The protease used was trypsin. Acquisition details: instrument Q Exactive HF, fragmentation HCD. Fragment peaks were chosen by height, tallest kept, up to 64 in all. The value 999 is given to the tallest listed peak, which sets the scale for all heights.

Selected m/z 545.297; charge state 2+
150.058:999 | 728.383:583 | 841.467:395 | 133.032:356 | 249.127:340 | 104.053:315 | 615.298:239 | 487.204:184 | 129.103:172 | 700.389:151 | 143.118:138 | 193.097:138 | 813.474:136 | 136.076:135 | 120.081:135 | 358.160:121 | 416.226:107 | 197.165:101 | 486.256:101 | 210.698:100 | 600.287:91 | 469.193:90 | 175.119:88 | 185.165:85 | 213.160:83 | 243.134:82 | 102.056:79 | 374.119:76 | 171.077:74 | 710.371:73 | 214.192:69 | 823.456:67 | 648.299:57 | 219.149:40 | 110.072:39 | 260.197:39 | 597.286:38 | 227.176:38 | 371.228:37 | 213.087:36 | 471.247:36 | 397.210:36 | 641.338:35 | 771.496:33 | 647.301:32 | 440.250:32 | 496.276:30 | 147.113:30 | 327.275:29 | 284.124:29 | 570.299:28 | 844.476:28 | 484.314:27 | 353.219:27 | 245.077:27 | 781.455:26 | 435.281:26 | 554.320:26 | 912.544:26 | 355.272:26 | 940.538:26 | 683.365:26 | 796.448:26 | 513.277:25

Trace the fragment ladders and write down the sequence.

Precursor m/z 545.297, charge 2+, neutral mass 1088.579 Da.

The b series is read from the N-terminus and starts from a proton (1.007):
b 371.228: +370.221 = a gap of unknown composition
b 486.256: +115.028 = D
b 615.298: +129.042 = E
b 728.383: +113.085 = L/I
b 841.467: +113.084 = L/I
b 940.538: +99.071 = V
The gap from the last b ion to the whole peptide (MH+, less water) is 131.04, which corresponds to M

Combined: (370.221 Da)DELLVM. These steps give only the mass of each gap. Each L may be isoleucine.

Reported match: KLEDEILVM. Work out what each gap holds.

The gap of 370.221 is KLE, calculated 370.222.
The peptide's calculated mass is 1088.579 Da.

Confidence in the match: very strong
Fragment matches: 102.056 [imm(E)]; 104.053 [imm(M)]; 150.058 [y1]; 185.165 [int(LV-CO)]; 213.160 [int(LV)]; 214.192 [a2]; 227.176 [int(IL)]; 243.134 [int(LE)]; 245.077 [int(ED)]; 249.127 [y2]; 353.219 [b3-H2O]; 358.160 [int(LED)]; 371.228 [b3]; 374.119 [int(EDE)]; 471.247 [int(DEIL)]; 486.256 [b4]; 487.204 [int(LEDE)]; 597.286 [b5-H2O]; 615.298 [b5]; 700.389 [a6]; 710.371 [b6-H2O]; 728.383 [b6]; 813.474 [a7]; 823.456 [b7-H2O]; 841.467 [b7]; 912.544 [a8]; 940.538 [b8]